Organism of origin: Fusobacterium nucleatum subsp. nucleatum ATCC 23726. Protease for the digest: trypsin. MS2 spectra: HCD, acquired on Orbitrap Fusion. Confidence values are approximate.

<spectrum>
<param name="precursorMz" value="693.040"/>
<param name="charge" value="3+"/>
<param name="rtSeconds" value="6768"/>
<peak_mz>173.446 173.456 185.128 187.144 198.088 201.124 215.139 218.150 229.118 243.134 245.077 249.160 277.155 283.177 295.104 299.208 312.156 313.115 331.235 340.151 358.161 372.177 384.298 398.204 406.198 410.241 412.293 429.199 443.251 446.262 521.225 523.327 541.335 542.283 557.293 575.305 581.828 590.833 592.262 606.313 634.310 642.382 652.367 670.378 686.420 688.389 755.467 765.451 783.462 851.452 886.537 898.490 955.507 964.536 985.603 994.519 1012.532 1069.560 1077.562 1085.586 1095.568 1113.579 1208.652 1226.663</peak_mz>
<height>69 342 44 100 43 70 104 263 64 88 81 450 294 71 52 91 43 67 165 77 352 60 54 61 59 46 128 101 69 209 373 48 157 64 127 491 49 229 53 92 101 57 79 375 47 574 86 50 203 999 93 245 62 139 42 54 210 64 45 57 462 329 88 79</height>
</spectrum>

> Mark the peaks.
int IA = 185.128 | int TI-CO = 187.144 | y2-NH3 = 201.124 | int TI = 215.139 | y2 = 218.150 | int ID = 229.118 | int LE = 243.134 | int ED = 245.077 | int IY-CO = 249.160 | int IY = 277.155 | b3 = 299.208 | y3 = 331.235 | int EID-H2O = 340.151 | int EID = 358.161 | int LEE = 372.177 | a4 = 384.298 | int YIE = 406.198 | b4 = 412.293 | int EDIA = 429.199 | y4 = 446.262 | int YIED = 521.225 | b5-H2O = 523.327 | b5 = 541.335 | b11 2+ = 557.293 | y5 = 575.305 | a6 = 642.382 | b6-H2O = 652.367 | b6 = 670.378 | y6 = 688.389 | a7 = 755.467 | b7-H2O = 765.451 | b7 = 783.462 | y7 = 851.452 | b8 = 898.490 | b9 = 955.507 | y8 = 964.536 | b10-H2O = 994.519 | b10 = 1012.532 | a11 = 1085.586 | b11-H2O = 1095.568 | b11 = 1113.579 | b12-H2O = 1208.652 | b12 = 1226.663

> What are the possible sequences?
KGLLEEIDGGTIYIEDIAK - 99%

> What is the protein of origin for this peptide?
Sigma-54 interaction domain protein (atoC, D5RBS7), residues 227 to 245.

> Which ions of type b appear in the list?
b3, b4, b5, b6, b7, b8, b9, b10, b11 and b12.